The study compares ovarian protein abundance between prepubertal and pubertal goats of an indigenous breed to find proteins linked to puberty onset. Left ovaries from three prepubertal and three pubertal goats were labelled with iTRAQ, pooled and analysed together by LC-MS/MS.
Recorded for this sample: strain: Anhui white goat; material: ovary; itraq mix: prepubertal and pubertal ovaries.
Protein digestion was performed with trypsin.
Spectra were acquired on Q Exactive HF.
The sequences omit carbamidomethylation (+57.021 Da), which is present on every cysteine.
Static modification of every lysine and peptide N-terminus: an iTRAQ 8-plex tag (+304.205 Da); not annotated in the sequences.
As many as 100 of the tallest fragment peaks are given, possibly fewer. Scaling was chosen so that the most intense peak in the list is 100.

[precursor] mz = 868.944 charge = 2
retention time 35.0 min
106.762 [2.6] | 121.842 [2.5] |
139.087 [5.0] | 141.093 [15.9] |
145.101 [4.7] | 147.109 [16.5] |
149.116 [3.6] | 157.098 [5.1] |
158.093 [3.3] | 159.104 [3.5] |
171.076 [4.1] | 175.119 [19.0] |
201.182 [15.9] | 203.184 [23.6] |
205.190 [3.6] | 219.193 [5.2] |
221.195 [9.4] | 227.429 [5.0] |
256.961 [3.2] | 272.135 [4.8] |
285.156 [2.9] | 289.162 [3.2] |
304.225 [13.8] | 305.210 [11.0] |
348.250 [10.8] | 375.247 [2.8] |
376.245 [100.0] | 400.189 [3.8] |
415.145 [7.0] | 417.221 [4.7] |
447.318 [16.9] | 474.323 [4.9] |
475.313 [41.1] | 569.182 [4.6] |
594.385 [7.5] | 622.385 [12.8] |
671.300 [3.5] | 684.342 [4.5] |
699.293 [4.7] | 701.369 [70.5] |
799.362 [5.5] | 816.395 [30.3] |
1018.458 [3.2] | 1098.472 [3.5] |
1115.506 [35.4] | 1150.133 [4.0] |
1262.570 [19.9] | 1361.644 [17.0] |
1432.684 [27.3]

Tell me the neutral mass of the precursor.
Evaluating 2 × (m/z − 1.00728) gives 1735.873 Da.

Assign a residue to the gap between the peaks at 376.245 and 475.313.
Here the gap is 99.068, a match for valine (V) with its residue mass of 99.068.

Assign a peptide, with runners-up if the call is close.
1. AVFPSDDGNLQNR, high

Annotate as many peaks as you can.
376.25 is b1, 701.37 is y6, 475.31 is b2, 1115.51 is y10, 816.40 is y7, 1262.57 is y11, 175.12 is y1, 1361.64 is y12, 447.32 is a2, 622.39 is b3, 305.21 is tag ion, 348.25 is a1, 594.39 is a3, 415.15 is internal-PSDD, 799.36 is y7-NH3, 272.14 is y2-NH3, 417.22 is y3, 684.34 is y6-NH3, 400.19 is y3-NH3, 1098.47 is y10-NH3, 158.09 is y1-NH3, 1018.46 is y9, 289.16 is y2, 285.16 is internal-GNL

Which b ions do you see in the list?
b1, b2 and b3.